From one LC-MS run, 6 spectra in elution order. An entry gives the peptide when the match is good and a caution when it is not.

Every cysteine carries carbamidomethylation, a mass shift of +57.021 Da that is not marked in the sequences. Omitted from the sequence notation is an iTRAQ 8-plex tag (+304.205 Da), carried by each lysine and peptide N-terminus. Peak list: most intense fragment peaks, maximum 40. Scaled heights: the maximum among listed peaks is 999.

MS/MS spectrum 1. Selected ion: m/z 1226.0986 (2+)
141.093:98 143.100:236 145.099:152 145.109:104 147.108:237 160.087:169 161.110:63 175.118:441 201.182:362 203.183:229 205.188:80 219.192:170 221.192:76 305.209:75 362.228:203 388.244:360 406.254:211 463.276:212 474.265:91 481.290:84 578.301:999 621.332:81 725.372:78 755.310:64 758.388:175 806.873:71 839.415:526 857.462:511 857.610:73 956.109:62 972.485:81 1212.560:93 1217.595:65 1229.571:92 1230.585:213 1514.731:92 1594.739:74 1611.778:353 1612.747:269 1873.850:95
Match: TGN(deam)FNPGIDQEDVHFAVER via the M+1 peak
Reliability: 75%
Runners-up: TGN(deam)FNPGIDQ(deam)EDVHFAVER (15%)
Source protein: Argininosuccinate lyase (argH, B0JXI2)
Fragment matches for the leading candidate:
y1+	175.118
y4+	474.265
y5+	621.332
y6+	758.388
y7+	857.462
y8+	972.485
y10+	1229.571
y13+	1514.731
y14+	1611.778
b1+	406.254
b2+	463.276
b3+	578.301
b4+	725.372
b5+	839.415
y10-NH3+	1212.560
y14-NH3+	1594.739
tag ion	305.209
y10+ isotope	1230.585

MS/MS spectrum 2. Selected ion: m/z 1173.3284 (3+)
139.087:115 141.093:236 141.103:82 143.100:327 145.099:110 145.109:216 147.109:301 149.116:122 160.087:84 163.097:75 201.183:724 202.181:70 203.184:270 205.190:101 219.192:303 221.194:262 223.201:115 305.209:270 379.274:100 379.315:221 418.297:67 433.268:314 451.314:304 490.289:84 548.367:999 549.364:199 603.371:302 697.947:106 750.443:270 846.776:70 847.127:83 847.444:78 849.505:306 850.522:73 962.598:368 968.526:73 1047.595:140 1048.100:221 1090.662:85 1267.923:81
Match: QGLFVIKPSGETVEIINDSGFEPK via the M+1 peak
Reliability: 85%
Runners-up: none of these (15%)
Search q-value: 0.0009 | Source protein: DUF3782 domain-containing protein (MAE_50470, B0JWY2)
Fragment matches:
y1+	451.314
y2+	548.367
y6+	968.526
b1+	433.268
b2+	490.289
b3+	603.371
b4+	750.443
b5+	849.505
b6+	962.598
b7++	697.947
b14++	1047.595
tag ion	305.209
b14++ isotope	1048.100

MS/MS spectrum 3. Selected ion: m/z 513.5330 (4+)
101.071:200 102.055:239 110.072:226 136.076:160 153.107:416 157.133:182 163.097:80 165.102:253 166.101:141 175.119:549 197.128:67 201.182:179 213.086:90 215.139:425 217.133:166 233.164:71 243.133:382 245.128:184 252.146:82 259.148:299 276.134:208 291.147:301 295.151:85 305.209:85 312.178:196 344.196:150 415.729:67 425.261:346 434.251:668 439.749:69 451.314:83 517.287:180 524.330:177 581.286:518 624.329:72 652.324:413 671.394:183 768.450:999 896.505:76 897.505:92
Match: EM(ox)AIELFQPFVIHR via the M+1 peak
Reliability: 99%
Runners-up: nothing close
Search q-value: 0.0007 | Source protein: DNA-directed RNA polymerase subunit gamma (rpoC1, B0JSN9)
Fragment matches:
y1+	175.119
y2+	312.178
y3+	425.261
y4+	524.330
y5+	671.394
y6+	768.450
y7+	896.505
b1+	434.251
b2+	581.286
b3+	652.324
y2-NH3+	295.151
b2-CH4SO+	517.287
a3+	624.329
int(IE-CO)	215.139
int(PF-CO)	217.133
int(IE)	243.133
int(PF)	245.128
int(FQ)	276.134
int(PFV)	344.196
immonium Q	101.071
immonium E	102.055
immonium H	110.072
tag ion	305.209
y7+ isotope	897.505

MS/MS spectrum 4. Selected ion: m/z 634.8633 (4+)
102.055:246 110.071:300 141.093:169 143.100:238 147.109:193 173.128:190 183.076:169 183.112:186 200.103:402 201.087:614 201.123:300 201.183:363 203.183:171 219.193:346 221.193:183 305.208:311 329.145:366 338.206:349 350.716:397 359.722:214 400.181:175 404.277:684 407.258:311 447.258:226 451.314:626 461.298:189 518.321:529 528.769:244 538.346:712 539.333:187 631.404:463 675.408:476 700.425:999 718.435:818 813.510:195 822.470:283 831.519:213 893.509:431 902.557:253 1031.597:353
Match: VGGLSIAEVAQEAIAFHSK via the M+1 peak
Reliability: 95%
Runners-up: nothing close
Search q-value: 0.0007 | Source protein: glutamate synthase (ferredoxin) (glsF, B0JJU1)
Fragment matches:
y1+	451.314
y2+	538.346
y3+	675.408
y3++	338.206
y4+	822.470
y5+	893.509
y5++	447.258
b1+	404.277
b2+	461.298
b3+	518.321
b4+	631.404
b5+	718.435
b6+	831.519
b7+	902.557
b8+	1031.597
b5-H2O+	700.425
b6-H2O+	813.510
int(LS-CO)	173.128
int(AE-H2O)	183.076
int(LS-H2O)	183.112
int(AQ)	200.103
int(AE)	201.087
int(LS)	201.123
int(AQE)	329.145
int(AQEA)	400.181
immonium E	102.055
immonium H	110.071
tag ion	305.208

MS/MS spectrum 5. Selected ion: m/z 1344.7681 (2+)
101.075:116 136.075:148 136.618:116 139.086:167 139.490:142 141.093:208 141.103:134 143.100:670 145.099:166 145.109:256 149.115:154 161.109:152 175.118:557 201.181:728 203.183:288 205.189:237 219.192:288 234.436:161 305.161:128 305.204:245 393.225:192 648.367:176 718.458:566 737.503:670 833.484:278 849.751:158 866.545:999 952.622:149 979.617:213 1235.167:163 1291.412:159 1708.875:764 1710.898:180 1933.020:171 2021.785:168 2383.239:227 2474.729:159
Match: KEIPASIVYEDDLVLAFR via the M+2 peak
Reliability: 90%
Runners-up: nothing close
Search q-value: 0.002 | Source protein: Protein kinase C inhibitor (MAE_17430, B0JW85)
Fragment matches:
y1+	175.118
y3+	393.225
y6+	718.458
y7+	833.484
b1+	737.503
b2+	866.545
b3+	979.617
y2-NH3+	305.161
y17-NH3+	1933.020
immonium Y	136.075

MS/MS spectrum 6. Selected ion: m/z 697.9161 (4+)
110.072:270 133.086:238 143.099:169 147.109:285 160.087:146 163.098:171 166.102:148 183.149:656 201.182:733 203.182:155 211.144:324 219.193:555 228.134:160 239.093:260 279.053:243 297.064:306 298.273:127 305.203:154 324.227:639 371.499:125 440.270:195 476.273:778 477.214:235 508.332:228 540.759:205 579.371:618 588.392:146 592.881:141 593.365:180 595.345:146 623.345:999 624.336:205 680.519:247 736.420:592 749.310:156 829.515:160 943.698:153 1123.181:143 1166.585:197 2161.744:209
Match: GNFLSTQNLIPILIEHLAGK via the M+2 peak
Reliability: 90%
Runners-up: nothing close
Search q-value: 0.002 | Source protein: Phosphoglucomutase/phosphomannomutase (MAE_44300, B0JTE9)
Fragment matches:
y2+	508.332
y3+	579.371
y5+	829.515
b2+	476.273
b3+	623.345
b4+	736.420
b8+	1166.585
a3+	595.345
int(LIP)	324.227
immonium H	110.072

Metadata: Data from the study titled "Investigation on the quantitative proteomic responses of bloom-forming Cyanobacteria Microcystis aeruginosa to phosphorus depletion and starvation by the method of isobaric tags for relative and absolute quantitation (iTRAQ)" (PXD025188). In terms of species, the sample is from Microcystis aeruginosa. Recorded for this sample: strain: FACHB-905; material: cells; medium: BG-11 with varied phosphorus; time: 7 days; mixed conditions: phosphorus 5.4 mg/L (2 replicates), 0.054 mg/L (3 replicates), 0 mg/L (3 replicates); fraction: SCX fraction 10. Cleaved with trypsin. Fragmentation by HCD; spectra measured on Q Exactive HF.